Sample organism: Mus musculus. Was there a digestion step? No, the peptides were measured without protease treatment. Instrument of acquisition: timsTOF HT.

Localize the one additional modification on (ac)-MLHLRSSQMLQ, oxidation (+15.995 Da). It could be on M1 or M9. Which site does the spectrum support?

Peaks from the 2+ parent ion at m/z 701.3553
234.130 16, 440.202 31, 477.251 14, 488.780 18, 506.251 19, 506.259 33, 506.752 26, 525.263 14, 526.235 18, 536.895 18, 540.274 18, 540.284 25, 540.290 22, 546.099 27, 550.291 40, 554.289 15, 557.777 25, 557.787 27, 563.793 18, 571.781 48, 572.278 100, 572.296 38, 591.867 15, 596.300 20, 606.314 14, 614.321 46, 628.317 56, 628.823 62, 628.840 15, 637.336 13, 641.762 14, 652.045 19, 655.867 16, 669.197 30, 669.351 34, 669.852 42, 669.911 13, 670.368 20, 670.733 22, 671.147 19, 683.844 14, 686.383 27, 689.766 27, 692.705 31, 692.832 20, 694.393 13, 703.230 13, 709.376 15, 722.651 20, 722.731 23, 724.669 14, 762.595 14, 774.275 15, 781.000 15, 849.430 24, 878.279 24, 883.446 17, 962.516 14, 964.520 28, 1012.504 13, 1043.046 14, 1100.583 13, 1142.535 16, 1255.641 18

Localized to M1: (ac)-M(ox)LHLRSSQMLQ. Placement on M1 fits b3 at 440.202, b8^2 at 506.259 and y9^2 at 550.291; placement on M9 does not.

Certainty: 99%
Peaks accounted for: [(849.43, "y7"), (962.52, "y8"), (550.29, "y9^2"), (440.20, "b3"), (709.38, "b5"), (883.45, "b7"), (506.26, "b8^2"), (1142.54, "b9"), (571.78, "b9^2"), (1255.64, "b10"), (628.32, "b10^2"), (692.83, "parent-17^2"), (628.82, "b10^2 13C")]